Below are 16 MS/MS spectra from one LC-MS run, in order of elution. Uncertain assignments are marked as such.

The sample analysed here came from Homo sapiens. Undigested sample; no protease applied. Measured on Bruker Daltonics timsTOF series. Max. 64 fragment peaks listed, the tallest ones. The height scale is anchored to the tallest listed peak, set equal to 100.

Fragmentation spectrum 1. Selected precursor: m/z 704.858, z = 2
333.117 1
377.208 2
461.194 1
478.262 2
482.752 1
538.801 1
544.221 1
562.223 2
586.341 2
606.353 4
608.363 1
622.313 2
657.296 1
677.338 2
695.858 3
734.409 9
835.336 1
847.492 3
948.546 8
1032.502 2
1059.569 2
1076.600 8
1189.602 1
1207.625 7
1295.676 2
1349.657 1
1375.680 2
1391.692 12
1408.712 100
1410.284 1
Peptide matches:
1. NSMQTIQKTTTR, 99%
Intensity explained: 85%
Stretches of unproven order: N1-S2, T10-R12
Annotated peaks: 377.208 y3; 478.262 y4; 606.353 y5; 734.409 y6; 847.492 y7; 948.546 y8; 1076.600 y9; 538.801 y9++; 1207.625 y10; 333.117 b3; 562.223 b5; 1032.502 b9; 1059.569 y9-NH3; 1189.602 y10-H2O; 544.221 b5-H2O; 657.296 b6-H2O; 695.858 parent-H2O++; 1408.712 parent

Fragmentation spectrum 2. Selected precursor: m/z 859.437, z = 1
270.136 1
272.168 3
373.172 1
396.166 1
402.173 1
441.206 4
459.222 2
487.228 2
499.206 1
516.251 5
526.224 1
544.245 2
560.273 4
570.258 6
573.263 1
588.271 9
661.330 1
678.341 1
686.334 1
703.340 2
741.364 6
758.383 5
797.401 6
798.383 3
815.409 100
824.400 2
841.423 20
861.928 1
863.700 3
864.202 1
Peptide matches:
1. TPAGGGFPR, 99%
Intensity explained: 35%
Stretches of unproven order: P8-R9
Annotated peaks: 272.168 y2; 661.330 y7; 758.383 y8; 270.136 b3; 441.206 b6; 588.271 b7; 459.222 y4-NH3; 516.251 y5-NH3; 573.263 y6-NH3; 741.364 y8-NH3; 570.258 b7-H2O; 560.273 a7; 841.423 parent-H2O; 487.228 int. PAGGGF

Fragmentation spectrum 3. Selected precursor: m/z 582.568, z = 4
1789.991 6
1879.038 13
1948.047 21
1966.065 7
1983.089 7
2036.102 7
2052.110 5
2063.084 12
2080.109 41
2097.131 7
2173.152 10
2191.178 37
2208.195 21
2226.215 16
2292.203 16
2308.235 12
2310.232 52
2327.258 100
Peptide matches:
1. VQRLTYRRRLSYNTASNKT, 60%
2. another sequence or form, 40%
Annotated peaks: 1879.038 b15; 1966.065 b16; 2080.109 b17; 2208.195 b18; 1789.991 b14-H2O; 1948.047 b16-H2O; 2063.084 b17-NH3; 2191.178 b18-NH3; 2052.110 a17; 2327.258 parent

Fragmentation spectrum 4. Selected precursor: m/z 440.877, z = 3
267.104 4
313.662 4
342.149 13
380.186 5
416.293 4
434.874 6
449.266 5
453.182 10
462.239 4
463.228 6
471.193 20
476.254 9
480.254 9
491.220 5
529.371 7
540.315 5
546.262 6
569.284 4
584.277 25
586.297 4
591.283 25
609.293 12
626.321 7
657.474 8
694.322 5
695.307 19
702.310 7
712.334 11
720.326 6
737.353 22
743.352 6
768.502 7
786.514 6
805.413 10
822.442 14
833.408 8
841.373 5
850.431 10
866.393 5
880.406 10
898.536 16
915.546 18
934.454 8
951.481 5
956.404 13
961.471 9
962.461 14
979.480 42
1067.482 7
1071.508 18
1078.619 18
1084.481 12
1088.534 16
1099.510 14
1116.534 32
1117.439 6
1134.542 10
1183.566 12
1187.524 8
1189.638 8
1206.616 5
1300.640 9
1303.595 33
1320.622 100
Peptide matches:
1. HVKDEQIEHW, 99%
Intensity explained: 65%
Stretches of unproven order: none
Annotated peaks: 342.149 y2; 471.193 y3; 584.277 y4; 712.334 y5; 841.373 y6; 956.404 y7; 1084.481 y8; 1183.566 y9; 480.254 b4; 609.293 b5; 737.353 b6; 850.431 b7; 979.480 b8; 1116.534 b9; 453.182 y3-H2O; 694.322 y5-H2O; 695.307 y5-NH3; 1067.482 y8-NH3; 462.239 b4-H2O; 463.228 b4-NH3; 591.283 b5-H2O; 720.326 b6-NH3; 833.408 b7-NH3; 961.471 b8-H2O; 962.461 b8-NH3; 1099.510 b9-NH3; 822.442 a7; 951.481 a8; 1088.534 a9; 434.874 parent-H2O+++; 1320.622 parent; 267.104 int. EH; 380.186 int. IEH

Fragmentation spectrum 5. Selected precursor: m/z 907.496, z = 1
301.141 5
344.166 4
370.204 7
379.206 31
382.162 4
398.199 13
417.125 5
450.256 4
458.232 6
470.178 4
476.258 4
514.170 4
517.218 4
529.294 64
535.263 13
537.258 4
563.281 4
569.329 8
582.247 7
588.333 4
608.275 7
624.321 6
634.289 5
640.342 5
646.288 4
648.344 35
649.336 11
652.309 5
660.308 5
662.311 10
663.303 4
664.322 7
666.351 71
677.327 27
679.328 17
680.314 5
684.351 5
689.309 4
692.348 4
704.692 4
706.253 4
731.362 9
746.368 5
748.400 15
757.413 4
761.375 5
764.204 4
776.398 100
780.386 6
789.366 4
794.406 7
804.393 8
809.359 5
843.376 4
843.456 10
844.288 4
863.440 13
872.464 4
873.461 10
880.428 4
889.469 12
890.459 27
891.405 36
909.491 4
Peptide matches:
1. IQHPSNVL, 99%
Intensity explained: 55%
Stretches of unproven order: S5-N6
Annotated peaks: 529.294 y5; 666.351 y6; 794.406 y7; 379.206 b3; 476.258 b4; 677.327 b6; 776.398 b7; 648.344 y6-H2O; 660.308 b6-NH3; 649.336 a6; 748.400 a7; 890.459 parent-NH3; 398.199 int. PSNV

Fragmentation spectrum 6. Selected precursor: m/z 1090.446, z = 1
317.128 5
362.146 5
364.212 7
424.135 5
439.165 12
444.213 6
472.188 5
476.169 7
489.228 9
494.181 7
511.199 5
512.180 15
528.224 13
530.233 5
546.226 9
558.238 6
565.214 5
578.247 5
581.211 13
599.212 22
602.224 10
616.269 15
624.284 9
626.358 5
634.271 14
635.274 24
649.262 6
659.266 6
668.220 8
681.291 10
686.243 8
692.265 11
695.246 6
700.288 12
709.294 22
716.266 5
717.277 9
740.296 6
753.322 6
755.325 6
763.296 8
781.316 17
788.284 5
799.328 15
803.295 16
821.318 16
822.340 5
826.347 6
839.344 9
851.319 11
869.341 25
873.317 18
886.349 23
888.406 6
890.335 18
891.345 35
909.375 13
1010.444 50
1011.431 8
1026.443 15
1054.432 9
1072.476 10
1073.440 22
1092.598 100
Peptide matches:
1. TVSSNYM(ox)SW, 99%
Intensity explained: 32%
Stretches of unproven order: T1-V2
Annotated peaks: 439.165 y3; 602.224 y4; 716.266 y5; 803.295 y6; 890.335 y7; 489.228 b5; 799.328 b7; 886.349 b8; 873.317 y7-NH3; 472.188 b5-NH3; 634.271 b6-H2O; 635.274 b6-NH3; 781.316 b7-H2O; 869.341 b8-NH3; 1026.443 parent-CH4SO; 1073.440 parent-NH3; 512.180 int. SNYM(ox)
Apparently also in the isolation window: NVMSNYEAY (1+), giving 546.226 b5; 659.266 y5; 709.294 b6; 909.375 b8

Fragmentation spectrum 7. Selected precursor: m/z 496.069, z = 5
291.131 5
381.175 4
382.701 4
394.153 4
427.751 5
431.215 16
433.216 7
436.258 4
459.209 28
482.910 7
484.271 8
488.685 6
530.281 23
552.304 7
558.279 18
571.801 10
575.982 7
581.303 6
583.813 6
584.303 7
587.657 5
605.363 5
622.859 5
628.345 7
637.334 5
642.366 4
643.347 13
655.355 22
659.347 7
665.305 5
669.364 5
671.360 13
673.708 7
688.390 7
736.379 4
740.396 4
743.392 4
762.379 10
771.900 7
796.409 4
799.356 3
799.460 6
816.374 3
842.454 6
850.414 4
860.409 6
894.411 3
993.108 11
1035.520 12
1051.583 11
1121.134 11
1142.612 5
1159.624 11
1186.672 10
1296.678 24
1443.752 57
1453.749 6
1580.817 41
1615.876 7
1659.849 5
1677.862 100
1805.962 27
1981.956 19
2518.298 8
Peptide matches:
1. RNGMVLKPHFHKDWQRRVAT, 90%
Intensity explained: 55%
Stretches of unproven order: R1-M4, K12-T20
Annotated peaks: 1159.624 y9; 1296.678 y10; 1443.752 y11; 1580.817 y12; 1677.862 y13; 1805.962 y14; 459.209 b4; 558.279 b5; 671.360 b6; 799.460 b7; 659.347 b11++; 1142.612 y9-NH3; 571.801 y9-NH3++; 1659.849 y13-H2O; 771.900 b13-H2O++; 431.215 a4; 530.281 a5

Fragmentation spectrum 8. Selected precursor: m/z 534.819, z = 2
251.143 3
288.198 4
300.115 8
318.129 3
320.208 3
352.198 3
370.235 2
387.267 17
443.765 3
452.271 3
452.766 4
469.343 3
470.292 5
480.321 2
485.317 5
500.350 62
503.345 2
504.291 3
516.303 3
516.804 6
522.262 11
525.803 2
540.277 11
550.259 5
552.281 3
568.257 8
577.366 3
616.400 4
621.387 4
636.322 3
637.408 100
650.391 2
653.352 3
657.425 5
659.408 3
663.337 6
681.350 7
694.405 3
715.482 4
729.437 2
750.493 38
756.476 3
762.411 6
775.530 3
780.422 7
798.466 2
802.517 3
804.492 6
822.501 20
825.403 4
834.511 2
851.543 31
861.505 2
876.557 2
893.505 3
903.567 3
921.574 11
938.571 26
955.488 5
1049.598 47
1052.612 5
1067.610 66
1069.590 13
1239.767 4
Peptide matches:
1. FVKKLVSTF, 90%
Intensity explained: 11%
Stretches of unproven order: none
Annotated peaks: 694.405 y6; 822.501 y7; 921.574 y8; 503.345 b4; 616.400 b5; 715.482 b6; 802.517 b7; 903.567 b8; 452.271 b8++; 804.492 y7-H2O; 452.766 y8-NH3++; 485.317 b4-H2O; 443.765 b8-NH3++; 525.803 parent-H2O++

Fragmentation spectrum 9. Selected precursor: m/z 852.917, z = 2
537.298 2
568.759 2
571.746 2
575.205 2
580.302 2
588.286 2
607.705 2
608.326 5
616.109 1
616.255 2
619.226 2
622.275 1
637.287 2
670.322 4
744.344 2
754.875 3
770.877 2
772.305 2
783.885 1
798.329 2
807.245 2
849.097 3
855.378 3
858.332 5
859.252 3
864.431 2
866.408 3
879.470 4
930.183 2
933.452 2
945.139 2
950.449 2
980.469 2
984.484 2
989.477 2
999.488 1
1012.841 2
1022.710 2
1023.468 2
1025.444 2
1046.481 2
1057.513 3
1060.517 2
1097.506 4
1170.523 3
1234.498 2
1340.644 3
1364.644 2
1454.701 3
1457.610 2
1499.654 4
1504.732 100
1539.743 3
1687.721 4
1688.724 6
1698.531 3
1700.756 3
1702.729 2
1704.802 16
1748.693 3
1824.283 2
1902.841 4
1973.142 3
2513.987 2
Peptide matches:
1. SLPGEQEQEVAGSKVF, 90%
Intensity explained: 43%
Stretches of unproven order: S1-L2, P3-V10, G12-V15
Annotated peaks: 537.298 y5; 608.326 y6; 1504.732 y14; 1097.506 b10; 1539.743 b15; 744.344 y14-NH3++

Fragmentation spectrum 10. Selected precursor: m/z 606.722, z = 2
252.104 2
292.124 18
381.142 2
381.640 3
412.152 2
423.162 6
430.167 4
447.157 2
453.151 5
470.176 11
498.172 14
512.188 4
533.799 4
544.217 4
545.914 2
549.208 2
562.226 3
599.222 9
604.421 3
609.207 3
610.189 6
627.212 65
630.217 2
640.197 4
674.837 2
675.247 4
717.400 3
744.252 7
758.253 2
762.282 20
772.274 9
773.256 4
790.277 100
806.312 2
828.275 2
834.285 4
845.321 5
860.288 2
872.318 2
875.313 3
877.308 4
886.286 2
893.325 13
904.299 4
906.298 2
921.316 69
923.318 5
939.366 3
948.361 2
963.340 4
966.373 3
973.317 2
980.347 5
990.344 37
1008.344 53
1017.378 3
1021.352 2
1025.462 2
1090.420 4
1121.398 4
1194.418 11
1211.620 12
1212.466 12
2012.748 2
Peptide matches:
1. DMNHEYMSW, 99%
Intensity explained: 77%
Stretches of unproven order: N3-H4
Annotated peaks: 292.124 y2; 423.162 y3; 966.373 y7; 549.208 y8++; 498.172 b4; 627.212 b5; 790.277 b6; 921.316 b7; 1008.344 b8; 948.361 y7-H2O; 609.207 b5-H2O; 610.189 b5-NH3; 772.274 b6-H2O; 773.256 b6-NH3; 904.299 b7-NH3; 990.344 b8-H2O; 470.176 a4; 599.222 a5; 762.282 a6; 893.325 a7; 980.347 a8; 252.104 int. NH; 381.142 int. NHE; 412.152 int. HEY-H2O; 430.167 int. HEY; 512.188 int. MNHE; 544.217 int. NHEY

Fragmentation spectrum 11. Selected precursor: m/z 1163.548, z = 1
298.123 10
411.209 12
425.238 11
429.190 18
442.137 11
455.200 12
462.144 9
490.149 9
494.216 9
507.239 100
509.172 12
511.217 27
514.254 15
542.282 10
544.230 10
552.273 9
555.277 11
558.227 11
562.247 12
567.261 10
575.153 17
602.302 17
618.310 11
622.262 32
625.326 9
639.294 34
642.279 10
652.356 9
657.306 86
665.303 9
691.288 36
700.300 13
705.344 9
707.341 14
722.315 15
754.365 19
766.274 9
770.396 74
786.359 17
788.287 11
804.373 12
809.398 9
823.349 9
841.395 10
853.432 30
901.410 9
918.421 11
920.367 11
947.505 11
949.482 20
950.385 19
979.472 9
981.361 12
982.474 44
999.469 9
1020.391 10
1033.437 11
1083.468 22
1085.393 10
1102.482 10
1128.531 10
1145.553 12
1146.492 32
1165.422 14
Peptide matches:
1. VEAELDPVEY, 99%
Intensity explained: 38%
Stretches of unproven order: V1-E4
Annotated peaks: 507.239 y4; 622.262 y5; 429.190 b4; 542.282 b5; 657.306 b6; 754.365 b7; 853.432 b8; 982.474 b9; 639.294 b6-H2O; 1145.553 parent-H2O; 1146.492 parent-NH3; 425.238 int. LDPV

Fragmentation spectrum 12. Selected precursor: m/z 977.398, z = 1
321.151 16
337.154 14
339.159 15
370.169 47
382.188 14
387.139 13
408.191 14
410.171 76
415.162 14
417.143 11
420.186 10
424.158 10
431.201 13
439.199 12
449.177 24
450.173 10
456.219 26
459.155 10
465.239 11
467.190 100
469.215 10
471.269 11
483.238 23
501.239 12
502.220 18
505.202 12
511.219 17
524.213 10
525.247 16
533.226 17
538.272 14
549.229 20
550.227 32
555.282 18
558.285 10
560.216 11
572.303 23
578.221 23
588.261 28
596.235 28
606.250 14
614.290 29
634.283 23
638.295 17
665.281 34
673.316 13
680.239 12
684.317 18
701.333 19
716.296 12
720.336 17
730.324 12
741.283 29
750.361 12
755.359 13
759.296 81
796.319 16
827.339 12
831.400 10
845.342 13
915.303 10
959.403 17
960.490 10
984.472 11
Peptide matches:
1. FAYEGPMY, 99%
Intensity explained: 41%
Stretches of unproven order: F1-A2
Annotated peaks: 410.171 y3; 467.190 y4; 596.235 y5; 759.296 y6; 382.188 b3; 511.219 b4; 665.281 b6; 796.319 b7; 449.177 y4-H2O; 578.221 y5-H2O; 741.283 y6-H2O; 550.227 b5-H2O; 959.403 parent-H2O; 415.162 int. EGPM; 450.173 y4-H2O isotope

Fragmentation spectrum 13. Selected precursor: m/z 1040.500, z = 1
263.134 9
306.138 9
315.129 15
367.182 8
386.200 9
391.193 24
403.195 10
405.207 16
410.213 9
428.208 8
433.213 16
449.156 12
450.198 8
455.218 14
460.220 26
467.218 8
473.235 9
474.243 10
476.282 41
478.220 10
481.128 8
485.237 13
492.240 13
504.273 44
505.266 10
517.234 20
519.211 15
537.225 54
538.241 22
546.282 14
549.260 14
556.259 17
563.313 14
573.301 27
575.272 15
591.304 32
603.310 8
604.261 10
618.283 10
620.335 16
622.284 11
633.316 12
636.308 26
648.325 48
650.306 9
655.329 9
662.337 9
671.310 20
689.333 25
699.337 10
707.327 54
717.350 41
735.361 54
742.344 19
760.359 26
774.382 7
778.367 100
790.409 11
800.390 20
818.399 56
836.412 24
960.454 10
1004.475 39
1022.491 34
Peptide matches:
1. YVAGLSGSTW, 98%
Intensity explained: 58%
Stretches of unproven order: Y1-V2
Annotated peaks: 306.138 y2; 450.198 y4; 537.225 y5; 650.306 y6; 707.327 y7; 778.367 y8; 263.134 b2; 391.193 b4; 504.273 b5; 591.304 b6; 648.325 b7; 735.361 b8; 836.412 b9; 519.211 y5-H2O; 689.333 y7-H2O; 760.359 y8-H2O; 573.301 b6-H2O; 717.350 b8-H2O; 818.399 b9-H2O; 476.282 a5; 563.313 a6; 620.335 a7; 1022.491 parent-H2O

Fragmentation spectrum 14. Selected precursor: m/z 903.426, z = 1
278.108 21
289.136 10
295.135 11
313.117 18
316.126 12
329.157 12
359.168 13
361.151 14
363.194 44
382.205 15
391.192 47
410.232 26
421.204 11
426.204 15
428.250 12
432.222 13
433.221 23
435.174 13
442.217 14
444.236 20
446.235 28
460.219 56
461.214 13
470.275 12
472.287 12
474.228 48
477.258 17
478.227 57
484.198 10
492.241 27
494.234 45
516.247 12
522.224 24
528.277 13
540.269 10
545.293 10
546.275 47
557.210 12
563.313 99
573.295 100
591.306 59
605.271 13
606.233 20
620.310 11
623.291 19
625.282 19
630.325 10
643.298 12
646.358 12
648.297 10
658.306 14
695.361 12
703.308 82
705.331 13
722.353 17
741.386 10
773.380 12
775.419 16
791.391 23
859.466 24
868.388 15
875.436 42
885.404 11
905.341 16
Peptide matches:
1. TVYGGLMY, 99%
Intensity explained: 41%
Stretches of unproven order: T1-V2, Y3-G4
Annotated peaks: 313.117 y2; 426.204 y3; 703.308 y6; 421.204 b4; 478.227 b5; 591.306 b6; 722.353 b7; 460.219 b5-H2O; 573.295 b6-H2O; 563.313 a6; 885.404 parent-H2O; 278.108 int. YGG; 359.168 int. GGLM; 391.192 int. YGGL; 461.214 b5-H2O isotope

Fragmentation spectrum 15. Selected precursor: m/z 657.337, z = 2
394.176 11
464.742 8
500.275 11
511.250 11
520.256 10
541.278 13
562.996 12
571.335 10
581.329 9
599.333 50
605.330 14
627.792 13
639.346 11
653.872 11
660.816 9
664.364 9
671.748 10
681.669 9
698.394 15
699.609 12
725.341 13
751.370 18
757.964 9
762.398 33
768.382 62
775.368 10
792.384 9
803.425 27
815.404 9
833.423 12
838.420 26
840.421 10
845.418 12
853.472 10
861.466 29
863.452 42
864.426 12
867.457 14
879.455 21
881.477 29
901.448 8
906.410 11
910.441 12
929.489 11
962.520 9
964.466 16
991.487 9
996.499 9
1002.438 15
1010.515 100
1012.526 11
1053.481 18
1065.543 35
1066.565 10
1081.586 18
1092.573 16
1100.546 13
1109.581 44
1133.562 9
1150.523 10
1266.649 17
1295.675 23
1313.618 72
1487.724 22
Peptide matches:
1. FTYVKEIEVW, 99%
Intensity explained: 38%
Stretches of unproven order: F1-T2, Y3-V4
Annotated peaks: 803.425 y6; 1065.543 y8; 511.250 b4; 639.346 b5; 768.382 b6; 881.477 b7; 1010.515 b8; 1109.581 b9; 394.176 b3-H2O; 751.370 b6-NH3; 863.452 b7-H2O; 1092.573 b9-NH3; 853.472 a7; 1081.586 a9; 500.275 int. KEIE

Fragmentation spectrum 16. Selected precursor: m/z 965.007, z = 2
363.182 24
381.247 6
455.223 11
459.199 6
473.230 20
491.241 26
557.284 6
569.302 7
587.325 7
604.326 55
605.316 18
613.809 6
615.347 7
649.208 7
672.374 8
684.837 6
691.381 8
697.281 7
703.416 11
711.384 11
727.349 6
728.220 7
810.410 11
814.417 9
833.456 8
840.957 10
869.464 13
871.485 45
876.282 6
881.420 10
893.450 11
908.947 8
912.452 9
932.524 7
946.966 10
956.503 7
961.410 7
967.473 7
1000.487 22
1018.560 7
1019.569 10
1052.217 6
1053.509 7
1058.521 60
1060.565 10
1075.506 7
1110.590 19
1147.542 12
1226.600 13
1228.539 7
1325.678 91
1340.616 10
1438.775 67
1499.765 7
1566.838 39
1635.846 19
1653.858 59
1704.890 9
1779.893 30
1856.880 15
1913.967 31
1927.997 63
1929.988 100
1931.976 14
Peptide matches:
1. SGALTSGVHTFPAVLQSSGL, 90%
Intensity explained: 53%
Stretches of unproven order: S1-T5, S6-H9, P12-A13, S18-L20
Annotated peaks: 363.182 y4; 491.241 y5; 604.326 y6; 703.416 y7; 871.485 y9; 1018.560 y10; 1499.765 y15; 810.410 b9; 1058.521 b11; 1226.600 b13; 613.809 b13++; 1325.678 b14; 1438.775 b15; 1566.838 b16; 1653.858 b17; 473.230 y5-H2O; 912.452 y19-H2O++; 893.450 b10-H2O; 569.302 b12-H2O++; 1635.846 b17-H2O; 1779.893 b19-H2O; 956.503 parent-NH3++; 381.247 int. PAVL